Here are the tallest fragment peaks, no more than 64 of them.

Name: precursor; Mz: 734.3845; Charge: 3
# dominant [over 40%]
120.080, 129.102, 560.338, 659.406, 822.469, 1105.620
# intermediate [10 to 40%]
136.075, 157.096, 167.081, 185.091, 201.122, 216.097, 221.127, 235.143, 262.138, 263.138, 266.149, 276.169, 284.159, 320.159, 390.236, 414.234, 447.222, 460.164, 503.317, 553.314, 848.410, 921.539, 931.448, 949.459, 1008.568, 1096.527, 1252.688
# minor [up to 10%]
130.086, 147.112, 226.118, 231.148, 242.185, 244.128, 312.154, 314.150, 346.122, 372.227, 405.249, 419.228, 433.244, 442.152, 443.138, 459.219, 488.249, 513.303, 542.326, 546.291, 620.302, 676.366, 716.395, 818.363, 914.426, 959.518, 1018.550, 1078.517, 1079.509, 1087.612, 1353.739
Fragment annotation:
| m/z | ion |
|---|---|
| 147.112 | y1 |
| 262.138 | y2 |
| 390.236 | y3 |
| 503.317 | y4 |
| 560.338 | y5 |
| 659.406 | y6 |
| 822.469 | y7 |
| 921.539 | y8 |
| 1008.568 | y9 |
| 1105.620 | y10 |
| 553.314 | y10++ |
| 1252.688 | y11 |
| 1353.739 | y12 |
| 276.169 | b2 |
| 620.302 | b5 |
| 848.410 | b7 |
| 949.459 | b8 |
| 1096.527 | b9 |
| 129.102 | y1-H2O |
| 130.086 | y1-NH3 |
| 244.128 | y2-H2O |
| 372.227 | y3-H2O |
| 542.326 | y5-H2O |
| 1087.612 | y10-H2O |
| 931.448 | b8-H2O |
| 1078.517 | b9-H2O |
| 1079.509 | b9-NH3 |
| 157.096 | int. VG |
| 167.081 | int. PS-H2O |
| 185.091 | int. PS |
| 216.097 | int. NT |
| 235.143 | int. VY-CO |
| 242.185 | int. LK |
| 263.138 | int. VY |
| 266.149 | int. PSV-H2O |
| 284.159 | int. PSV |
| 320.159 | int. YVG |
| 346.122 | int. TED |
| 414.234 | int. GLKD |
| 419.228 | int. VYVG |
| 433.244 | int. YVGL |
| 447.222 | int. PSVY |
| 460.164 | int. NTED |
| 546.291 | int. PSVYV |
| 120.080 | imm. F |
| 136.075 | imm. Y |
Potential peptides:
* FKNTEDITFPSVYVGLKDK (confidence 99%)
Modifications: none | Chemical formula: C102H157N23O31 | Monoisotopic mass: 2200.1416 Da | Mass error: -4.5 ppm | Backbone bonds with an ion: 14 of 18 | Source protein: Tripartite motif-containing protein 16 (TRIM16, O95361) | Position in protein: 288-306 | Organism: Homo sapiens | Precursor neutral mass: 2200.132 Da

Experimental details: This one is from Homo sapiens. The enzyme used for digestion was trypsin. Tandem mass spectra were obtained by HCD.